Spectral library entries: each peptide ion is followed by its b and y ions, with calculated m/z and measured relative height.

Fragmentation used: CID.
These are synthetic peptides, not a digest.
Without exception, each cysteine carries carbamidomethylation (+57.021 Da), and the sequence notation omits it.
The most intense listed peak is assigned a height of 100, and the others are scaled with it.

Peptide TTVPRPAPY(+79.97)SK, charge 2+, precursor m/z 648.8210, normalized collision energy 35
203.103   2 <b2>
234.145   3 <y2>
449.713   7 <y7^2>
477.174   3 <y3>
498.239   100 <y8^2>
532.252   1 <b9^2>
547.773   47 <y9^2>
555.325   24 <b5>
574.227   36 <y4>
575.768   4 <b10^2>
598.297   6 <y10^2>
723.415   39 <b7>
742.317   31 <y6>
820.468   2 <b8>
898.418   3 <y7>
995.471   50 <y8>
1063.497   10 <b9>
1094.539   6 <y9>
1150.529   7 <b10>

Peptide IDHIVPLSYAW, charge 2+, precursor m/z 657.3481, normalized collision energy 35
205.097   16 <y1>
276.134   13 <y2>
366.177   2 <b3>
439.198   7 <y3>
479.261   6 <b4>
519.785   22 <b9^2>
526.230   7 <y4>
543.293   2 <y9^2>
555.303   54 <b10^2>
578.330   95 <b5>
600.806   3 <y10^2>
736.366   100 <y6>
788.466   13 <b7>
835.435   5 <y7>
875.499   16 <b8>
1038.562   28 <b9>
1109.599   79 <b10>

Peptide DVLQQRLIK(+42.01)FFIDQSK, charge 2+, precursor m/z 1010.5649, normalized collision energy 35
328.187   1 <b3>
362.203   13 <y3>
477.230   22 <y4>
568.843   12 <b9^2>
590.314   19 <y5>
642.377   10 <b10^2>
715.911   5 <b11^2>
718.917   4 <y11^2>
737.383   38 <y6>
740.405   10 <b6>
772.453   2 <b12^2>
782.946   4 <y12^2>
829.967   3 <b13^2>
846.975   8 <y13^2>
853.489   11 <b7>
884.451   47 <y7>
893.996   1 <b14^2>
903.517   11 <y14^2>
937.512   5 <b15^2>
953.051   100 <y15^2>
966.573   66 <b8>
1054.557   42 <y8>
1136.679   71 <b9>
1167.641   8 <y9>
1280.725   7 <y10>
1283.747   69 <b10>
1430.815   49 <b11>
1436.826   4 <y11>
1543.900   60 <b12>
1564.885   3 <y12>
1658.927   86 <b13>
1786.985   17 <b14>
1874.017   5 <b15>

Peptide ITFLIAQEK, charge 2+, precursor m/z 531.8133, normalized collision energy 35
215.139   24 <b2>
276.155   4 <y2>
362.207   10 <b3>
404.214   19 <y3>
424.747   23 <y7^2>
475.292   89 <b4>
588.335   81 <y5>
659.413   14 <b6>
701.419   29 <y6>
787.471   4 <b7>
848.488   100 <y7>
916.514   4 <b8>
949.535   10 <y8>

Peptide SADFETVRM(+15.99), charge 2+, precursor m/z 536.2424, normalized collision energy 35
159.076   7 <b2>
166.053   10 <y1>
261.639   5 <y4^2>
274.103   40 <b3>
322.154   57 <y2>
399.694   3 <y6^2>
421.172   55 <b4>
453.719   5 <b8^2>
457.208   24 <y7^2>
492.726   5 <y8^2>
522.270   91 <y4>
550.214   23 <b5>
651.262   100 <b6>
750.330   14 <b7>
798.381   41 <y6>
906.432   42 <b8>
913.408   49 <y7>

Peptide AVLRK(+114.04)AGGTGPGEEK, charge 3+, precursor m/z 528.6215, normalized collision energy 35
171.113   15 <b2>
276.155   16 <y2>
280.140   4 <y5^2>
284.197   6 <b3>
308.650   2 <y6^2>
341.722   10 <b5^2>
359.174   5 <y7^2>
377.240   46 <b6^2>
387.685   3 <y8^2>
405.198   1 <y3>
405.751   16 <b7^2>
416.196   4 <y9^2>
434.262   17 <b8^2>
440.298   7 <b4>
451.714   5 <y10^2>
462.219   6 <y4>
484.785   43 <b9^2>
513.296   38 <b10^2>
559.272   26 <y5>
561.823   2 <b11^2>
572.783   4 <y11^2>
590.333   4 <b12^2>
616.294   43 <y6>
650.834   23 <y12^2>
654.855   21 <b13^2>
682.436   6 <b5>
707.376   100 <y13^2>
717.341   16 <y7>
719.376   11 <b14^2>
753.473   9 <b6>
756.910   4 <y14^2>
774.363   15 <y8>
810.494   3 <b7>
831.384   51 <y9>
867.516   3 <b8>
902.421   3 <y10>
1025.585   2 <b10>

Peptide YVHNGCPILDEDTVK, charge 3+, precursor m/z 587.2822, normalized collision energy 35
286.135   2 <b5^2>
347.229   2 <y3>
366.150   4 <b6^2>
400.198   4 <b3>
410.208   14 <y7^2>
414.677   11 <b7^2>
462.256   16 <y4>
471.219   79 <b8^2>
514.241   20 <b4>
515.277   57 <y9^2>
527.761   61 <b9^2>
571.262   3 <b5>
591.298   1 <y5>
649.795   2 <b11^2>
680.824   1 <y12^2>
706.325   62 <y6>
707.309   18 <b12^2>
731.293   33 <b6>
749.354   6 <y13^2>
757.833   2 <b13^2>
798.888   4 <y14^2>
807.367   6 <b14^2>
819.409   100 <y7>
828.346   1 <b7>
932.494   4 <y8>
941.430   9 <b8>
1029.546   5 <y9>

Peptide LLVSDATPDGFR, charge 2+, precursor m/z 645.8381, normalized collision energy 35
227.175   26 <b2>
322.187   1 <y2>
326.244   14 <b3>
379.209   7 <y3>
382.190   2 <y7^2>
413.276   8 <b4>
439.704   2 <y8^2>
483.220   5 <y9^2>
494.236   3 <y4>
528.303   16 <b5>
532.754   37 <y10^2>
589.296   10 <y11^2>
591.289   100 <y5>
599.340   25 <b6>
692.336   56 <y6>
700.388   46 <b7>
763.373   33 <y7>
797.440   2 <b8>
878.400   29 <y8>
912.467   5 <b9>
965.432   82 <y9>
969.489   2 <b10>
1064.501   52 <y10>
1116.557   7 <b11>

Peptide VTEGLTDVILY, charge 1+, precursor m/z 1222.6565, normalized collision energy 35
500.271   2 <b5>
601.319   2 <b6>
716.346   13 <b7>
723.392   1 <y6>
815.415   41 <b8>
893.498   2 <y8>
928.499   92 <b9>
1022.540   3 <y9>
1041.583   100 <b10>
1123.588   2 <y10>

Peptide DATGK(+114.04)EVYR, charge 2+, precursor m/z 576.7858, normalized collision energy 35
175.119   5 <y1>
187.071   3 <b2>
288.119   5 <b3>
338.182   28 <y2>
404.719   6 <y5^2>
433.230   14 <y6^2>
437.251   14 <y3>
483.754   100 <y7^2>
519.272   58 <y8^2>
566.293   26 <y4>
587.278   5 <b5>
716.321   4 <b6>
808.431   10 <y5>
815.389   11 <b7>
865.453   35 <y6>
966.500   8 <y7>
978.453   8 <b8>

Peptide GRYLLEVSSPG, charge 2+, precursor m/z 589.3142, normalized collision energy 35
173.092   15 <y2>
260.124   6 <y3>
347.156   6 <y4>
416.240   2 <b7^2>
446.225   7 <y5>
490.277   4 <b4>
503.272   6 <b9^2>
551.798   6 <b10^2>
560.803   3 <y10^2>
575.267   6 <y6>
603.361   11 <b5>
688.351   2 <y7>
732.404   14 <b6>
831.472   29 <b7>
918.504   14 <b8>
1005.536   100 <b9>

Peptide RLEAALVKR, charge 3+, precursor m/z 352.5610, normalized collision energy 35
175.119   23 <y1>
201.645   16 <y3^2>
258.187   41 <y4^2>
270.192   5 <b2>
271.158   3 <b5^2>
293.705   12 <y5^2>
303.214   59 <y2>
327.700   2 <b6^2>
329.224   25 <y6^2>
393.745   1 <y7^2>
399.235   24 <b3>
402.282   100 <y3>
450.287   12 <y8^2>
470.272   44 <b4>
515.366   40 <y4>
541.309   80 <b5>
586.404   5 <y5>
654.393   26 <b6>
657.441   2 <y6>
753.462   3 <b7>